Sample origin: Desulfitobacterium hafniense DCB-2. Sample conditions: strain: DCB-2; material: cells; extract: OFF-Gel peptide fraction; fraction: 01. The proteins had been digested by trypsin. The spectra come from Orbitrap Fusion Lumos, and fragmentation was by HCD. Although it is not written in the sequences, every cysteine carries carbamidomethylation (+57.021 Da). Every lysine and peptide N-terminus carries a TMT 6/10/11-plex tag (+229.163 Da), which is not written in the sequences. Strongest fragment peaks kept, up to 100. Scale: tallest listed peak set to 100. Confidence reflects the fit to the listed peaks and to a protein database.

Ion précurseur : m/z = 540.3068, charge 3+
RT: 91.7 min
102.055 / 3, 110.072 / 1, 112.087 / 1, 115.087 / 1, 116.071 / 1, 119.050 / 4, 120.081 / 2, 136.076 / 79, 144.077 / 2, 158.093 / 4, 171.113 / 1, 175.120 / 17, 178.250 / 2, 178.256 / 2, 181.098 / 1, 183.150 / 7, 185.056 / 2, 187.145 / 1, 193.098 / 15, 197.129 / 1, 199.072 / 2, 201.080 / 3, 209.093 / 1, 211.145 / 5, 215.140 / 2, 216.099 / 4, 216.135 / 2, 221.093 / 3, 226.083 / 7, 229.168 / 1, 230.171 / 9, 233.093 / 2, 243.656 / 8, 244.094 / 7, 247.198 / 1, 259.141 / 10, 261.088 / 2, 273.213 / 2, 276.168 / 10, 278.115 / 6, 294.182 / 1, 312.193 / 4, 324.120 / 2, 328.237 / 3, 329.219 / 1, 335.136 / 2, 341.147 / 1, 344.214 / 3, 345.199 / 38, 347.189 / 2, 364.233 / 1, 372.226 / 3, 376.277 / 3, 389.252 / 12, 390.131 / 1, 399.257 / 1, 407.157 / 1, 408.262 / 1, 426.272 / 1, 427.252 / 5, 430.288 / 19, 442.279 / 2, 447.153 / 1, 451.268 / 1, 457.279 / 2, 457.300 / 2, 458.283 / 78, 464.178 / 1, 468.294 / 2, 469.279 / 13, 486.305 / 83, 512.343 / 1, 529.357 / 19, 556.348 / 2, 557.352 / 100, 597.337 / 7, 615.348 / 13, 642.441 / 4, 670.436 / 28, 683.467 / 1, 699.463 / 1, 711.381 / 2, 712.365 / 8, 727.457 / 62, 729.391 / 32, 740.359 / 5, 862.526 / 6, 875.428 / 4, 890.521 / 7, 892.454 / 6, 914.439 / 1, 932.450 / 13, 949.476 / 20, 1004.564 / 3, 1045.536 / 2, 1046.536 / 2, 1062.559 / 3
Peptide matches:
  DLVLGYNEPLTR (prob. 0.99)
Modifications: only the fixed ones; Mass error: +3.5 ppm; Share of listed intensity explained: 91%; Bond coverage: 11 of 11; Organism: Desulfitobacterium hafniense; Observed mass: 1617.899 Da
Peak annotations: [(557.352, "b3"), (486.305, "y4"), (136.076, "imm. Y"), (458.283, "b2"), (727.457, "b5"), (345.199, "b1"), (729.391, "y6"), (670.436, "b4"), (949.476, "y8"), (430.288, "a2"), (529.357, "a3"), (175.120, "y1"), (193.098, "int GY-CO"), (615.348, "y5"), (932.450, "y8-NH3"), (469.279, "y4-NH3"), (389.252, "y3"), (276.168, "y2"), (259.141, "y2-NH3"), (230.171, "tag ion"), (712.365, "y6-NH3"), (243.656, "y4^2"), (890.521, "b6"), (226.083, "int NE-H2O"), (597.337, "y5-H2O"), (183.150, "int PL-CO"), (244.094, "int NE"), (278.115, "int YN"), (892.454, "y7"), (862.526, "a6"), (211.145, "int PL"), (642.441, "a4"), (875.428, "y7-NH3"), (312.193, "int PLT"), (216.099, "int NE-CO"), (158.093, "y1-NH3"), (102.055, "imm. E"), (1062.559, "y9"), (1004.564, "b7"), (372.226, "y3-NH3"), (221.093, "int GY"), (335.136, "int GYN"), (711.381, "y6-H2O"), (215.140, "int LT"), (468.294, "y4-H2O"), (1046.536, "y9-NH3 isotope"), (1045.536, "y9-NH3"), (294.182, "int PLT-H2O"), (171.113, "int LG"), (341.147, "int NEP"), (699.463, "a5"), (112.087, "imm. R-NH3"), (197.129, "int LT-H2O"), (407.157, "int YNE"), (187.145, "int LT-CO"), (464.178, "int GYNE")]